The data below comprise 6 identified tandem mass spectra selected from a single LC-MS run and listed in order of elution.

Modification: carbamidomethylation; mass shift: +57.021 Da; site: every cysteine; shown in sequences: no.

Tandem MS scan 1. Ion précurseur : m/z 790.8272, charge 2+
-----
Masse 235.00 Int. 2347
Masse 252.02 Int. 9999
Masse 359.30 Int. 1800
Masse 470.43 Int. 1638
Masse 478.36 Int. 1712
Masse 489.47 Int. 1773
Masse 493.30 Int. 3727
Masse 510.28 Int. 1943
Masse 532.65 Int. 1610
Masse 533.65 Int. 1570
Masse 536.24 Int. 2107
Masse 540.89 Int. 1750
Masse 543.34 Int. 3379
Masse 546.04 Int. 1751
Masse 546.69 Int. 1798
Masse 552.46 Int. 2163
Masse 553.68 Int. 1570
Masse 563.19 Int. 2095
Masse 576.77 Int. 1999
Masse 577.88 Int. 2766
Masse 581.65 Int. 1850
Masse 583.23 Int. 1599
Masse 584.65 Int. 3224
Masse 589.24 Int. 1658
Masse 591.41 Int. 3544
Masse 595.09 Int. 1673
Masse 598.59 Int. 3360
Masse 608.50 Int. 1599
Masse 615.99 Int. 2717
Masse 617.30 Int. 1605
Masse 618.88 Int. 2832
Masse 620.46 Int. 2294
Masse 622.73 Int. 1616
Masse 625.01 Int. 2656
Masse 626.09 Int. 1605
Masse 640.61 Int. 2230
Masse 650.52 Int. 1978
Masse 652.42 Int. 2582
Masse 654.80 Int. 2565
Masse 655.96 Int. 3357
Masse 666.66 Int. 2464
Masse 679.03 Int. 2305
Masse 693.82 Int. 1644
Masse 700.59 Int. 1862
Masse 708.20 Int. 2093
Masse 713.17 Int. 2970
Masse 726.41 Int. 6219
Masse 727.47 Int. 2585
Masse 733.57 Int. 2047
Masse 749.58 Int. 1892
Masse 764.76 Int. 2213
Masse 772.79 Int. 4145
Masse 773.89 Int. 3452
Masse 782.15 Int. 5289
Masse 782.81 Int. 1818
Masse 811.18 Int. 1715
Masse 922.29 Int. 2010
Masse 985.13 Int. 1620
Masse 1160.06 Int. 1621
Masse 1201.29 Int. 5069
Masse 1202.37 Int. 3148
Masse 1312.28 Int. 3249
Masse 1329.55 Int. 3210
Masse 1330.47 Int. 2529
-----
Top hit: NHQTDSSGEDSFEK (99%)
Monoisotopic mass: 1579.6387 Da | Precursor error: +0.8 ppm | Species: Filifactor alocis | Order not shown by the fragments: N1-H2, T4-D5, G8-E9, S11-K14
Labelled peaks: 510.28 (y4), 625.01 (y5), 811.18 (y7), 985.13 (y9), 493.30 (y9 2+), 1201.29 (y11), 1329.55 (y12), 252.02 (b2), 235.00 (b2-NH3), 1202.37 (y11 isotope), 1330.47 (y12 isotope)

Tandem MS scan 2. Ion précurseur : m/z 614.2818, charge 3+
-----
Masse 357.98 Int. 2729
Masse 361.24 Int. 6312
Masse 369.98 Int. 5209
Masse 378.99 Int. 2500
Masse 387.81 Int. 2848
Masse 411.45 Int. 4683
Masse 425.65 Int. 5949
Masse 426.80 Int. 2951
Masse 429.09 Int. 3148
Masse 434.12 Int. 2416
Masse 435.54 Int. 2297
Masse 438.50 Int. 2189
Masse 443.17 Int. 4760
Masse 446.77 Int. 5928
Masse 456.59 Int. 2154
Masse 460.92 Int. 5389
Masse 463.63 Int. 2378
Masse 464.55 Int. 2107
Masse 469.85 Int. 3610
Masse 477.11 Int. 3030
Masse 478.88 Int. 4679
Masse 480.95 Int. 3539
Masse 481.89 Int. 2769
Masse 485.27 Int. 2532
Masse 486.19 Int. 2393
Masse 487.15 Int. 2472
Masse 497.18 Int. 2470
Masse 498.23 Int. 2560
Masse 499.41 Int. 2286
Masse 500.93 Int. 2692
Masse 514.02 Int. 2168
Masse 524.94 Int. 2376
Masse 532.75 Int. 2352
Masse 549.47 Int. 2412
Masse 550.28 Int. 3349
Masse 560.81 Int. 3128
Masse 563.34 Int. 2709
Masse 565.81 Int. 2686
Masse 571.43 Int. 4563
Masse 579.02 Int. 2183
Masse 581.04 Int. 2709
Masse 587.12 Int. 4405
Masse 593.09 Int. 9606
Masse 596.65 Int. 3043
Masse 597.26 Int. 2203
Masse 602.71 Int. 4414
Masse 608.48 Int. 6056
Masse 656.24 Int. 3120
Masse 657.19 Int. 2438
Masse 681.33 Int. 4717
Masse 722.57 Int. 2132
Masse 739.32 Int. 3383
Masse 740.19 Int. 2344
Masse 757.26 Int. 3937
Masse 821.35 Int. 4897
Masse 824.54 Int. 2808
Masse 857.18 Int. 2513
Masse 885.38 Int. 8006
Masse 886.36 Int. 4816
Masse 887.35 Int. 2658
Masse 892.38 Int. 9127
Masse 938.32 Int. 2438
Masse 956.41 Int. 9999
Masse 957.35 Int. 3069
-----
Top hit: ELREQTQAGM[Oxidation]MDCKK (90%) / ELREQTQAGMM[Oxidation]DCKK (5%)
The site of the modification is ambiguous.
Monoisotopic mass: 1839.8277 Da | Precursor error: -2.3 ppm | Species: Filifactor alocis | Order not shown by the fragments: E1-Q7, G9-M10, D12-K15
Labelled peaks for the first candidate: 550.28 (y4), 681.33 (y5), 885.38 (y7), 956.41 (y8), 581.04 (b10 2+), 498.23 (b9-H2O 2+), 443.17 (y7 2+ or b7 2+), 478.88 (y8 2+ or b8 2+), 608.48 (precursor-H2O 3+), 886.36 (y7 isotope), 957.35 (y8 isotope)

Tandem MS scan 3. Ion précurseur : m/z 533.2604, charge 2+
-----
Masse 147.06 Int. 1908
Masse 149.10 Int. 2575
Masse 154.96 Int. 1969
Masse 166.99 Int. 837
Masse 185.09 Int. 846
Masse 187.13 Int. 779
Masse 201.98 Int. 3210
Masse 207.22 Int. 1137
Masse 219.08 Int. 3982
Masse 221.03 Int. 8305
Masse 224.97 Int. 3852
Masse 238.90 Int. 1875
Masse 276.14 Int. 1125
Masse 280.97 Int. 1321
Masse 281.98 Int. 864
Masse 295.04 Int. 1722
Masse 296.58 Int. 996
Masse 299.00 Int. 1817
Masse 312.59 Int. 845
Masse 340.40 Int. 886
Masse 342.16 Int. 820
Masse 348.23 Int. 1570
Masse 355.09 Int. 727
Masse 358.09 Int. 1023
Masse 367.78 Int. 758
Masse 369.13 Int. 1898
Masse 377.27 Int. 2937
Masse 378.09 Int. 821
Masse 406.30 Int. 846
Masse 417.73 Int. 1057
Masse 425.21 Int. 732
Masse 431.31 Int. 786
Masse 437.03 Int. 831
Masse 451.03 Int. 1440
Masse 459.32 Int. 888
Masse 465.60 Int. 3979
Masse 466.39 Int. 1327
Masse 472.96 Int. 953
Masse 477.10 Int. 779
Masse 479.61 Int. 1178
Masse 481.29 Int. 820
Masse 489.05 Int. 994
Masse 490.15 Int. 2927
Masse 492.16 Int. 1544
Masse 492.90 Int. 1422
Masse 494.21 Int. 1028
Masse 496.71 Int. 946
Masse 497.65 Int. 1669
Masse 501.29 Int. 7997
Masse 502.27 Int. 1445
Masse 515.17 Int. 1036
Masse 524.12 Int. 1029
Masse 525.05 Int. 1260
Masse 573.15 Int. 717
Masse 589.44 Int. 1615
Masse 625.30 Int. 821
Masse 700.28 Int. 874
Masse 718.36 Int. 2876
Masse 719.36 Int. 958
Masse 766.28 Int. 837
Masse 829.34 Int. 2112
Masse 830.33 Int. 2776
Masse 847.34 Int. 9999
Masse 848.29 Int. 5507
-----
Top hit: AM[Oxidation]EEVLTEK (99%)
Monoisotopic mass: 1064.5060 Da | Precursor error: +0.3 ppm | Species: Filifactor alocis | Order not shown by the fragments: A1-M2
Labelled peaks: 147.06 (y1), 276.14 (y2), 377.27 (y3), 490.15 (y4), 589.44 (y5), 718.36 (y6), 847.34 (y7), 219.08 (b2), 348.23 (b3), 477.10 (b4), 524.12 (precursor-H2O 2+), 378.09 (y3 isotope), 719.36 (y6 isotope), 848.29 (y7 isotope)

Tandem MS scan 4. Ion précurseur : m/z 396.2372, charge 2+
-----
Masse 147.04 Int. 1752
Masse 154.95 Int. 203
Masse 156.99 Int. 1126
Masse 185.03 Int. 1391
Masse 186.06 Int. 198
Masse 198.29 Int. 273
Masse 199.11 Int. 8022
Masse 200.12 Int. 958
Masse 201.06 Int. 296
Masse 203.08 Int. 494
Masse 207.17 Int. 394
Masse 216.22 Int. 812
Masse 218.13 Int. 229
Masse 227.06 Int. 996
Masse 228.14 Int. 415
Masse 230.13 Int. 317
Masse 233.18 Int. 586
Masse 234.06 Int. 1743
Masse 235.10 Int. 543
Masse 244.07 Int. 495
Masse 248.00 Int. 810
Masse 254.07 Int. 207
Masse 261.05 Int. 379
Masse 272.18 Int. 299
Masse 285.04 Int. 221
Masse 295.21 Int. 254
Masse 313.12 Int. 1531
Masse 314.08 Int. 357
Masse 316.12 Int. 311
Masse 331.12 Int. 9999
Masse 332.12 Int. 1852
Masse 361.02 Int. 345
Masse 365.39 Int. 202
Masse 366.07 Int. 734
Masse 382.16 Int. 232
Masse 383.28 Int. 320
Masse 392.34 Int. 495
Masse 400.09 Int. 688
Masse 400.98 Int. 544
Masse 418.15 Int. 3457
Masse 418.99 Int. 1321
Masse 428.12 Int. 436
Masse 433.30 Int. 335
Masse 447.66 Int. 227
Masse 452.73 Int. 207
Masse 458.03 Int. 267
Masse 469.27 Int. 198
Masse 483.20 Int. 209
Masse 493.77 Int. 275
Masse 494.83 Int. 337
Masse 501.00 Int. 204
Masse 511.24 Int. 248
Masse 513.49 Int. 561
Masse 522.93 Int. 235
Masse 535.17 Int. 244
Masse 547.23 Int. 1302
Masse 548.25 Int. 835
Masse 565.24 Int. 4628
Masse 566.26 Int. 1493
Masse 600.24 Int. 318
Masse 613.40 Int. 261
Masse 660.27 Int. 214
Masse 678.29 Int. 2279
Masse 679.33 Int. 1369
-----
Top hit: ILFSPSK (99%)
Monoisotopic mass: 790.4589 Da | Precursor error: +1.2 ppm | Species: Filifactor alocis | Order not shown by the fragments: none
Labelled peaks: 147.04 (y1), 234.06 (y2), 331.12 (y3), 418.15 (y4), 565.24 (y5), 678.29 (y6), 227.06 (b2), 313.12 (y3-H2O), 547.23 (y5-H2O), 660.27 (y6-H2O), 199.11 (a2), 418.99 (y4 isotope), 566.26 (y5 isotope)

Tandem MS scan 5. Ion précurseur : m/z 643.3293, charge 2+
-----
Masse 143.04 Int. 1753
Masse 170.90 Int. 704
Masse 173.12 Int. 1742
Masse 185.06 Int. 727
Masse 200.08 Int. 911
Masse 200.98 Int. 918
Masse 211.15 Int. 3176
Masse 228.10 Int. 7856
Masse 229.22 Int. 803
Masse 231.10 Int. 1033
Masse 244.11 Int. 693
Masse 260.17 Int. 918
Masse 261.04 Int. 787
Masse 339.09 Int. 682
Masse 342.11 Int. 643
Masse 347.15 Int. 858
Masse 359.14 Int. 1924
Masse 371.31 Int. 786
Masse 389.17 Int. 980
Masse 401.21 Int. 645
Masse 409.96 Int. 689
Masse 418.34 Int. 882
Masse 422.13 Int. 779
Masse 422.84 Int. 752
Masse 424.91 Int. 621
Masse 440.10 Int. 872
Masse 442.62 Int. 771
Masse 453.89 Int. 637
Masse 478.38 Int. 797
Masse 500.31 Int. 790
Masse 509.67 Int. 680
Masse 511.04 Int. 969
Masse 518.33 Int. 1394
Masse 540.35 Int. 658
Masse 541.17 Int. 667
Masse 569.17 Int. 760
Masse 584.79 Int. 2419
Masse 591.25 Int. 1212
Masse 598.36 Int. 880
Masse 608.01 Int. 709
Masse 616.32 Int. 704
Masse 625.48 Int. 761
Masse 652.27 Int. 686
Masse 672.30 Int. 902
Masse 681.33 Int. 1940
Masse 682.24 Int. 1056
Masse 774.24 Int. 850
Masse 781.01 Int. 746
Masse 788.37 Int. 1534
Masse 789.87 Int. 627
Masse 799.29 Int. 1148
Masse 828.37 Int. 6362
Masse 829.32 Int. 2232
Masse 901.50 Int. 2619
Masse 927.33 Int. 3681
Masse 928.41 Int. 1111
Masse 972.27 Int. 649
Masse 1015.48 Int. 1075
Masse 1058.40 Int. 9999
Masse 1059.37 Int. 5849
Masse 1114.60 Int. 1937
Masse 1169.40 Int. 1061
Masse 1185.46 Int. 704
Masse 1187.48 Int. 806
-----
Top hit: VQMVFYEELK (99%)
Monoisotopic mass: 1284.6424 Da | Precursor error: +1.3 ppm | Species: Filifactor alocis | Order not shown by the fragments: V1-Q2, L9-K10
Labelled peaks: 260.17 (y2), 389.17 (y3), 518.33 (y4), 681.33 (y5), 828.37 (y6), 927.33 (y7), 1058.40 (y8), 228.10 (b2), 359.14 (b3), 371.31 (y3-H2O), 500.31 (y4-H2O), 584.79 (y9-H2O 2+), 211.15 (b2-NH3), 342.11 (b3-NH3), 440.10 (b4-H2O), 200.08 (a2), 682.24 (y5 isotope), 829.32 (y6 isotope), 928.41 (y7 isotope), 1059.37 (y8 isotope)

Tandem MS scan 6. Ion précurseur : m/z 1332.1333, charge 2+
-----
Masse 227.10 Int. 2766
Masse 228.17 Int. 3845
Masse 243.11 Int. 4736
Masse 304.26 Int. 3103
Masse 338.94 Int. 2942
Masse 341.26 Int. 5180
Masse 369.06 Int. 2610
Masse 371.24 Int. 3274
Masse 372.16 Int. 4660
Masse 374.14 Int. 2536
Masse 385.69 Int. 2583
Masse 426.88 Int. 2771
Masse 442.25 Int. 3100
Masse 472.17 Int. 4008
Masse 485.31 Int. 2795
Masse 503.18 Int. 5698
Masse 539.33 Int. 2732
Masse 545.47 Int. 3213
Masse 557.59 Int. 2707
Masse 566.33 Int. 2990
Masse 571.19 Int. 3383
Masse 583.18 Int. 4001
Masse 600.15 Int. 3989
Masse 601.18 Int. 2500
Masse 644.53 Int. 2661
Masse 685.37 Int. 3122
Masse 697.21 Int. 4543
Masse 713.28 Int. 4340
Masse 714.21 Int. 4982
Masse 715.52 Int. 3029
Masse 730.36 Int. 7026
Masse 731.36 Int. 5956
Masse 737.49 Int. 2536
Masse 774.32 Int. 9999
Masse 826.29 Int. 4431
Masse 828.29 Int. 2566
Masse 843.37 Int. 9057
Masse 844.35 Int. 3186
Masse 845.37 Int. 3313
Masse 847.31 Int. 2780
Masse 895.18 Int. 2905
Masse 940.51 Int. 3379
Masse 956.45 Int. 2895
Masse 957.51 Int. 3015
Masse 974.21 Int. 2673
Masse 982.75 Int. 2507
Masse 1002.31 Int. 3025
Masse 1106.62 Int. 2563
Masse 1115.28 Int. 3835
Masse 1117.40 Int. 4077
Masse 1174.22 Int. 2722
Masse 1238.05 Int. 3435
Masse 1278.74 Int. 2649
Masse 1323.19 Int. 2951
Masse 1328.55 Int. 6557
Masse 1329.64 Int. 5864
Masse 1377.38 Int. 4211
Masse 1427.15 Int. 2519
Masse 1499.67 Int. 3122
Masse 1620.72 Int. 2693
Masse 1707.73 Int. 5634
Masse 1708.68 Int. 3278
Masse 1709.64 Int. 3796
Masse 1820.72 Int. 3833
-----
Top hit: LEEMLNIISNELM[Oxidation]DEVNDQLER (99%)
Monoisotopic mass: 2662.2466 Da | Precursor error: +2.0 ppm | Species: Filifactor alocis | Order not shown by the fragments: L1-E2, L5-N6, N10-M13, E15-V16, N17-L20, E21-R22
Labelled peaks: 304.26 (y2), 774.32 (y6), 1002.31 (y8), 1117.40 (y9), 1620.72 (y13), 1707.73 (y14), 1820.72 (y15), 243.11 (b2), 372.16 (b3), 503.18 (b4), 730.36 (b6), 843.37 (b7), 956.45 (b8), 485.31 (b4-H2O), 713.28 (b6-NH3), 826.29 (b7-NH3), 1323.19 (precursor-H2O 2+), 844.35 (b7 isotope), 1708.68 (y14 isotope)

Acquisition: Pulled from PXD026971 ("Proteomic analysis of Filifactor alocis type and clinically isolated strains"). Sample source (organism): Filifactor alocis. Plate-grown cells (FAA, anaerobic, 3 days) suspended in PBS, digested with PreOmics iST kit; nano-LC C18 (EASY-Spray) 110 min gradient, Orbitrap Fusion DDA, HCD ion trap MS/MS; pooled reference sample for Progenesis label-free quantification. Conditions of this sample: material: cells; medium: fastidious anaerobe agar; time: 3 days; extract: tryptic digest (PreOmics iST). The protease used was trypsin. Instrument: Orbitrap Fusion (fragmentation by HCD). Fragments were measured at unit resolution, so match them within 0.5 m/z.